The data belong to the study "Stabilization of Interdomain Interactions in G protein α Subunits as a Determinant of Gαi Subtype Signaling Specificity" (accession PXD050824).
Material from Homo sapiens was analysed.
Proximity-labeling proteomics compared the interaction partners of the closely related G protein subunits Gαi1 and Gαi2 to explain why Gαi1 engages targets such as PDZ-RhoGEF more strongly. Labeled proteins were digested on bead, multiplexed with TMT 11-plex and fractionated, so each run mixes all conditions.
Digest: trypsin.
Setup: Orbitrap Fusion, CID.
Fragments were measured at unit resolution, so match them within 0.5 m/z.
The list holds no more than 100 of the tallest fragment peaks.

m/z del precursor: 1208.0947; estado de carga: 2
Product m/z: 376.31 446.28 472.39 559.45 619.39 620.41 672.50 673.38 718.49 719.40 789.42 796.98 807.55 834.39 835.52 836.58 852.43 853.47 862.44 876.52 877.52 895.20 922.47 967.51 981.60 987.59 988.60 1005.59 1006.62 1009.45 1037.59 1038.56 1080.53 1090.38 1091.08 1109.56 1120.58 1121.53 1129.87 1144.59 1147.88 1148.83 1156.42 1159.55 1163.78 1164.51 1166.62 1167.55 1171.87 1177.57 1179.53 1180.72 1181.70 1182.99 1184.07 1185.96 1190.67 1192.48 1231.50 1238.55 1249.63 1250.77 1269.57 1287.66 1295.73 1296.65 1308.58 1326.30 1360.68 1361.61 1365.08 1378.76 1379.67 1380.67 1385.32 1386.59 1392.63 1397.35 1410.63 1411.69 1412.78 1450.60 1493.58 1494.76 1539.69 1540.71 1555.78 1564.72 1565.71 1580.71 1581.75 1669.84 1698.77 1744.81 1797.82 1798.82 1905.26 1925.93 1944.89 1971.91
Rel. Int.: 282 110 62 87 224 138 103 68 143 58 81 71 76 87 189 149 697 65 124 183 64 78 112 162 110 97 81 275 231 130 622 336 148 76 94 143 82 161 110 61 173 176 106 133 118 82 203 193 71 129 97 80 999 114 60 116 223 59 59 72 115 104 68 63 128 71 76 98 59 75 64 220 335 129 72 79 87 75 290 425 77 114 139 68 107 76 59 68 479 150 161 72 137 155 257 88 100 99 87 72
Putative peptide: [+229.1629]-LESLYSDEEDESAVGADK[+229.1629] [near certain, 99%]
Modifications: a TMT 6/10/11-plex tag on the N-terminus and a TMT 6/10/11-plex tag on K18 | Precursor error: +0.3 ppm | Share of listed intensity explained: 37% | Bonds covered: 14 of 17 | Protein match: Solute carrier family 12 member 4 (SLC12A4, Q9UP95) | Location: 962-979 | Taxon: Homo sapiens | Observed mass: 2414.175 Da
Peak assignments: 1037.59 b7+, 1038.56 b7+ isotope, 1410.63 b10+, 376.31 y1+, 1005.59 y8+, 619.39 y4+, 1378.76 y11+, 1166.62 b8+, 835.52 b5+, 876.52 y7+, 1581.75 y13+ isotope, 1580.71 y13+, 718.49 y5+, 1493.58 y12+, 1295.73 b9+, 1249.63 y10+, 922.47 b6+, 1539.69 b11+, 1250.77 y10+ isotope, 672.50 b4+, 1925.93 y16-H2O+, 987.59 y8-H2O+, 559.45 b3+, 1392.63 b10-H2O+, 1120.58 y9+, 789.42 y6+, 1540.71 b11+ isotope, 807.55 a5+, 1361.61 y11-NH3+, 1669.84 a13+, 1296.65 b9+ isotope, 1494.76 y12+ isotope, 877.52 y7+ isotope, 472.39 b2+, 1231.50 y10-H2O+, 1360.68 y11-H2O+, 719.40 y5+ isotope